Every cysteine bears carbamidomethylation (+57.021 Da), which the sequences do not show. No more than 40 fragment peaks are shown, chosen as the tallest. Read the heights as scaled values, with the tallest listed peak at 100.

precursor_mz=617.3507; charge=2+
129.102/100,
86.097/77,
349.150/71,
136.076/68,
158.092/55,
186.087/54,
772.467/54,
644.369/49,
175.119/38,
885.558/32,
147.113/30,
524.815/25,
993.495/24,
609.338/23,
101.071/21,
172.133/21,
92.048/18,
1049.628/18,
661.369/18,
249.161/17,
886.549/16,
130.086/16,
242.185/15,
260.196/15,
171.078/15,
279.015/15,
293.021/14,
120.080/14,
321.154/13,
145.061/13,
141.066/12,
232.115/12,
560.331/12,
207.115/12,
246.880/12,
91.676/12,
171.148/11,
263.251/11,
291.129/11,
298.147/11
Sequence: NAYLKAANQLK
Match confidence: 99%
Elemental formula: C55H92N16O16
Share of listed intensity explained: 67%
Backbone bonds with an ion: 8 of 10
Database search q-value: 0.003
Precursor neutral mass: 1232.687 Da
Order not fixed by the main ion series: A7-Q9
Peak identities:
86.097 → imm. L/I
101.071 → imm. Q
129.102 → y1-H2O
130.086 → y1-NH3
136.076 → imm. Y
147.113 → y1
158.092 → a2
186.087 → b2
242.185 → y2-H2O
260.196 → y2
321.154 → a3
349.150 → b3
524.815 → y9^2+
560.331 → y10^2+
644.369 → y6
661.369 → b6
772.467 → y7
885.558 → y8

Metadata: Sample details: organism: bacterioplankton community (unclassified bacteria); material: seawater, 0.2-3 µm filter fraction (free-living bacteria); setting: coastal North Sea, 1 m depth, spring phytoplankton bloom; time: sampling day 7; time of day: 9 pm (late); fraction: gel slice 20. Enzyme used for proteolysis: trypsin. Instrument and fragmentation method: Q Exactive, HCD.